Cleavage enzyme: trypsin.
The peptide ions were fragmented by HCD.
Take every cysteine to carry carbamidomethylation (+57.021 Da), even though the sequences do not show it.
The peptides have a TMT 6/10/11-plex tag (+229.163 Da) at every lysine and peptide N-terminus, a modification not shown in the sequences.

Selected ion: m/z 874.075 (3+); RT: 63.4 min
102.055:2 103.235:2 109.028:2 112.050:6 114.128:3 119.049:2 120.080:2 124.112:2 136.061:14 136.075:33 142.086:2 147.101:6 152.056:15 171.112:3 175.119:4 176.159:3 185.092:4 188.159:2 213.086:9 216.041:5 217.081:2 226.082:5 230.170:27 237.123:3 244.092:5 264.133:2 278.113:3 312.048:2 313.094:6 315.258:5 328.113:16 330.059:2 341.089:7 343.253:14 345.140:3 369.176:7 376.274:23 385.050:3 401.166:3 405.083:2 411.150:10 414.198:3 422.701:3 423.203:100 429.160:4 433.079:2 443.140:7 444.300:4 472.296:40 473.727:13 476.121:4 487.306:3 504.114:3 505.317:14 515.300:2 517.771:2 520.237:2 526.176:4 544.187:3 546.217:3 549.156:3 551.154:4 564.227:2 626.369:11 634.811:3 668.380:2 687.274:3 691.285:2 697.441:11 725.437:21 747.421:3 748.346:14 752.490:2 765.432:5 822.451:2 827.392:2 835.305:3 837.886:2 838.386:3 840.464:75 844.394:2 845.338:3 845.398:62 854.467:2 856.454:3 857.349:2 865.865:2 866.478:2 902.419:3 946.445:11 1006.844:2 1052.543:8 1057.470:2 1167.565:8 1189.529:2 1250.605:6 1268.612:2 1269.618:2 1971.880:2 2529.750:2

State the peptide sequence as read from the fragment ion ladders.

The precursor appears at m/z 874.075 with charge 3+; its neutral mass is 2619.203 Da.

y ions, from the C-terminus, starting at water plus a proton (19.018):
y1 376.274: +357.256 = K(+229.16)
y2 505.317: +129.043 = E
y3 748.346: +243.029 = Y(+79.97)
y4 845.398: +97.052 = P
y5 946.445: +101.047 = T
y7 1189.529: +243.084 = a gap (could be D + Q, or E + N, or G + W, in either order)
From the last y ion up to MH+: 1430.68 = a stretch that the mass alone does not identify

b ions in order from the N-terminus, measured from a proton (1.007):
b1 343.253: +342.246 = L/I with the terminal +229.16
b2 472.296: +129.043 = E
b4 626.369: +154.073 = a gap (could be G + P, in either order)
b5 725.437: +99.068 = V
b6 840.464: +115.027 = D
b8 1052.543: +212.079 = a gap (could be D + P, in either order)
b9 1167.565: +115.022 = D
b10 1268.612: +101.047 = T

Given the precursor mass, the b ion at 1268.612 and the y ion at 1189.529 break bonds that are 163.08 apart: Y

So far the sequence reads LE(154.073 Da)VD(212.079 Da)DTY(243.084 Da)TPY[Phospho]EK, with masses in place of the unread parts. Mass does not tell L from I, so L stands for either.

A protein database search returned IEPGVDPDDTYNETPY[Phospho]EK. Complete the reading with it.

154.073 Da is PG, whose residues add up to 154.074.
212.079 Da is PD, whose residues add up to 212.080.
243.084 Da is NE, whose residues add up to 243.086.
Whole peptide: calculated 2619.204 Da, measured 2619.203.

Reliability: almost certain
Explained peaks:
y1 376.274
y2 505.317
y3 748.346
y4 845.398
y4(2+) 423.203
y5 946.445
y5(2+) 473.727
y7 1189.529
b1 343.253
b2 472.296
b4 626.369
b5 725.437
b6 840.464
b8 1052.543
b9 1167.565
b10 1268.612
y2-18 487.306
y4-18 827.392
y4-18(2+) 414.198
y6-18 1057.470
b6-18 822.451
b10-18 1250.605
a1 315.258
a2 444.300
a5 697.441
internal-DP-28 185.092
internal-DP 213.086
internal-DT 217.081
internal-NE-18 226.082
internal-NE 244.092
internal-YN 278.113
internal-PY[Phospho]-28 313.094
internal-DPD 328.113
internal-PY[Phospho] 341.089
internal-NET 345.140
internal-PGVD 369.176
internal-PDDT 429.160
internal-DPDD 443.140
immonium E 102.055
immonium Y 136.075
immonium Y(ph) 216.041
intact tag 230.170
b10 13C 1269.618